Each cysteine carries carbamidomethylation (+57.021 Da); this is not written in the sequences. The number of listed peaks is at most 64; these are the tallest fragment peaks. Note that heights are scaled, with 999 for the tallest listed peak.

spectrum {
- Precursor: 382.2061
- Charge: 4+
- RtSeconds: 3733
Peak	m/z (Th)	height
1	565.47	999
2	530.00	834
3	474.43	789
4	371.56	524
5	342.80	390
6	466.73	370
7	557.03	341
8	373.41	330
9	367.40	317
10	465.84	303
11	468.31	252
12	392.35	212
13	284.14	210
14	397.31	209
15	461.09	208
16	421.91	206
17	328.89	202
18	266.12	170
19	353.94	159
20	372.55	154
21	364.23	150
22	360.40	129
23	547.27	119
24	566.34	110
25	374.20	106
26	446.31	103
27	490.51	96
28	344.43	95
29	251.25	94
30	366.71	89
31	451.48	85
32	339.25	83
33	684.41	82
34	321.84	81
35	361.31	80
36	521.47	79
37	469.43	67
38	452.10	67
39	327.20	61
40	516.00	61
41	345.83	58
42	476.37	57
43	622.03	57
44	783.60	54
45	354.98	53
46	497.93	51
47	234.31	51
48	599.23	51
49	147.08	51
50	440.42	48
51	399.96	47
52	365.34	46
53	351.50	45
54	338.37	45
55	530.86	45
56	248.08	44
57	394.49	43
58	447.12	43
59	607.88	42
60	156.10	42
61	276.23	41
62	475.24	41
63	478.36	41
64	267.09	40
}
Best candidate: (carb)-ERFAHVFQAIHK
Probability: 70%
Labelled peaks:
147.08	y1
284.14	y2
397.31	y3
468.31	y4
421.91	y7²⁺
490.51	y8²⁺
476.37	b3
547.27	b4
684.41	b5
342.80	b5²⁺
392.35	b6²⁺
465.84	b7²⁺
530.00	b8²⁺
565.47	b9²⁺
622.03	b10²⁺
266.12	y2-H2O
469.43	y4 13C

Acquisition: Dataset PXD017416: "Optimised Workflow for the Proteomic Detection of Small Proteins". Organism of origin: Bacillus subtilis subsp. subtilis str. 168. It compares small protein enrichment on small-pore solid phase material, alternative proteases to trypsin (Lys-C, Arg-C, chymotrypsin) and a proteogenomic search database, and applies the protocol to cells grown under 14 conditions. Experimental condition: strain: 168 trp+; material: cells; extract: Lys-C digest; method: LTQ Orbitrap Elite, CID. Proteins were subjected to digestion with trypsin. Acquired with CID fragmentation. MS2 resolution: low (0.5 m/z tolerance).